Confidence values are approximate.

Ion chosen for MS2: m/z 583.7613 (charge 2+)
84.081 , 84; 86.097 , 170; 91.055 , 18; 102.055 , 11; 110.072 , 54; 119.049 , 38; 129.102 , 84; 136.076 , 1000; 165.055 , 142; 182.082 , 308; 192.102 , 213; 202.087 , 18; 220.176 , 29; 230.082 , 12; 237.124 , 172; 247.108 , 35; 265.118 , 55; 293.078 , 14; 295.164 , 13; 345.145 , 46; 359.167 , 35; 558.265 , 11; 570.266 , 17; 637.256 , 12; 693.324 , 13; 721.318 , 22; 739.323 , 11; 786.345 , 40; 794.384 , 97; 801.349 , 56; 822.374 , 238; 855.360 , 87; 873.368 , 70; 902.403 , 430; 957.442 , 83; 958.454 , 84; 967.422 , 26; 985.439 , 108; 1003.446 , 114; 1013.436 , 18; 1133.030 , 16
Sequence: YTTGRDGAYY
Est. probability: 0.99
Formula: C52H71N13O18; Error: +3.5 ppm; Matched intensity: 67%; Cleavages seen: 5 of 9; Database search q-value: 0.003; Protein: tRNA (34-2'-O)-methyltransferase regulator WDR6 (WDR6, Q9NNW5); Residues: 583-592; Order taken from the database: G4-A8
Fragment annotation: 182.082: y1; 345.145: y2; 801.349: y7; 902.403: y8; 1003.446: y9; 265.118: b2; 822.374: b8; 985.439: b9; 247.108: b2-H2O; 967.422: b9-H2O; 237.124: a2; 794.384: a8; 957.442: a9; 136.076: Imm-Y

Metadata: Taxon: Homo sapiens. Conditions of this sample: extract: MHC class I immunoprecipitated peptides. There was no protease digestion in this experiment. Spectra were acquired on orbitrap.